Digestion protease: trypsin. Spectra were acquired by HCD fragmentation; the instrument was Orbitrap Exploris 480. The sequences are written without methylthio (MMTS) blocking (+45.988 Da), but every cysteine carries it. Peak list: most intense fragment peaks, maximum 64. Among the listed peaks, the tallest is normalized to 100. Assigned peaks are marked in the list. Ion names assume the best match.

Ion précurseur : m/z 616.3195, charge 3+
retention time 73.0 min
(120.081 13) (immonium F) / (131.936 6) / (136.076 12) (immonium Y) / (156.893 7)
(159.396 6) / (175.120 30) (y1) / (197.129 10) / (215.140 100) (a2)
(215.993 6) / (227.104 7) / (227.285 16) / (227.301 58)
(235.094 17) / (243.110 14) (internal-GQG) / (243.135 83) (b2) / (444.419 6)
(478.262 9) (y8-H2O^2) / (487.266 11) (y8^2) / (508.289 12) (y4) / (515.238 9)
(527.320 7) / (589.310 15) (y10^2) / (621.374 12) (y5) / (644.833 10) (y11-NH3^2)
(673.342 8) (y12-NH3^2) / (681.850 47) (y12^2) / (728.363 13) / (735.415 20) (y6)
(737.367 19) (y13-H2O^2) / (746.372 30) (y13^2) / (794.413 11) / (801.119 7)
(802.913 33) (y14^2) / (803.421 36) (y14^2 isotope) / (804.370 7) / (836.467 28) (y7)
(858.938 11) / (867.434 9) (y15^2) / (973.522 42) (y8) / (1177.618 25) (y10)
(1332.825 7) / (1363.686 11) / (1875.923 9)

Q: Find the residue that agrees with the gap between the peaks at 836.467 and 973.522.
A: The interval measures 137.055 and matches histidine (H), residue mass 137.059.

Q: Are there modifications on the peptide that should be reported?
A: None to report.

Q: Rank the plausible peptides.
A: LEIEGQGFHTNLYAVR
Estimated confidence: 99%

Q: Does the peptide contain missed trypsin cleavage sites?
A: Count: 0.